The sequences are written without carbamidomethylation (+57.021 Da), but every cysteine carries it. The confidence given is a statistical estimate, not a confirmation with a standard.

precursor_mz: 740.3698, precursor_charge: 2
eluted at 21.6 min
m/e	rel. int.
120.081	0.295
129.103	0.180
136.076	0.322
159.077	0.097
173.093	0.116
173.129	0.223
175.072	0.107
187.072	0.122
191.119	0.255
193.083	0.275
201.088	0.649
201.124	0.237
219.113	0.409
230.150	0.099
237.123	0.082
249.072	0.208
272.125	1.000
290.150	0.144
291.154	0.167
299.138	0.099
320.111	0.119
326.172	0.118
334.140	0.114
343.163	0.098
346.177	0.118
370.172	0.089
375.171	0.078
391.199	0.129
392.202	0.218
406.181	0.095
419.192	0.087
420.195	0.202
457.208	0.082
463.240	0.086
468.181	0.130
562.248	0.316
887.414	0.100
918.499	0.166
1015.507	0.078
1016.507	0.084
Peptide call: VTYTKPVEPSGGASS
Match probability: 0.90
Modified residues: none
Chemical formula: C64H102N16O24
Monoisotopic mass: 1478.7253 Da
Error: -0.2 ppm
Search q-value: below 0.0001
Protein's organism: Gibberella zeae
Measured neutral mass: 1478.725 Da
Peak annotations: 193.083 (y(2)), 562.248 (y(7)), 887.414 (y(10)), 1015.507 (y(11)), 201.124 (b(2)), 918.499 (b(8)), 175.072 (y(2)-H2O), 346.177 (b(3)-H2O), 173.129 (a(2)), 299.138 (int. PSGG), 326.172 (int. PVE), 370.172 (int. PSGGA), 457.208 (int. PSGGAS), 136.076 (Imm-Y), 1016.507 (y(11) iso1)

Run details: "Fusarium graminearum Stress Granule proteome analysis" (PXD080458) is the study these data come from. The analysed material came from Fusarium graminearum. Experimental condition: extract: stress granule-enriched fraction. The protease here was trypsin. Analysis was carried out on Q Exactive.